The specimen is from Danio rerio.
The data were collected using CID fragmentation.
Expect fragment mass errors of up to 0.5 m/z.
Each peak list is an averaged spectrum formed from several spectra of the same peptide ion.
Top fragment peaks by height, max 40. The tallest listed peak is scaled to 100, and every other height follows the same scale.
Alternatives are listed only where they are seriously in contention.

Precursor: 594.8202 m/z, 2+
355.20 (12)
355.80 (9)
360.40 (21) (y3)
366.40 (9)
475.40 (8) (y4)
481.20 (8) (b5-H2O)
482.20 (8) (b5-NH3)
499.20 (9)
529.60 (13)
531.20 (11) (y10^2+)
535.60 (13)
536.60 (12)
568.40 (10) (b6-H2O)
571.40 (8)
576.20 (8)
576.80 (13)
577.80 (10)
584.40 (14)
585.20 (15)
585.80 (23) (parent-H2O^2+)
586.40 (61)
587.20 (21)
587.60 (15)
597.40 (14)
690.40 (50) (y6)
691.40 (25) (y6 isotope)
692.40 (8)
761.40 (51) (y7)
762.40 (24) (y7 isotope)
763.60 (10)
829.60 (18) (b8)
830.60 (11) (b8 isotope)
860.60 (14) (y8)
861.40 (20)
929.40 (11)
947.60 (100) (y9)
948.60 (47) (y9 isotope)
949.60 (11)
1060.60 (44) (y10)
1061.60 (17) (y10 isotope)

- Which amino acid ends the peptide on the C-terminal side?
  Residue: arginine (R).

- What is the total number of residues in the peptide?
  11 residues long.

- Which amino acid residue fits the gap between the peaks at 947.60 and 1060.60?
  Gap: 113.00 | Match: leucine or isoleucine (L/I) | Residue mass: 113.08

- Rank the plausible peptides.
  KISVASQDNAR (0.99)

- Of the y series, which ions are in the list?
  y3, y4, y6, y7, y8, y9 and y10.

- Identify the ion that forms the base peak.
  m/z 947.60 is assigned as y9, that is, the last 9 residues (SVASQDNAR), charge 1+.

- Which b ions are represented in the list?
  b8.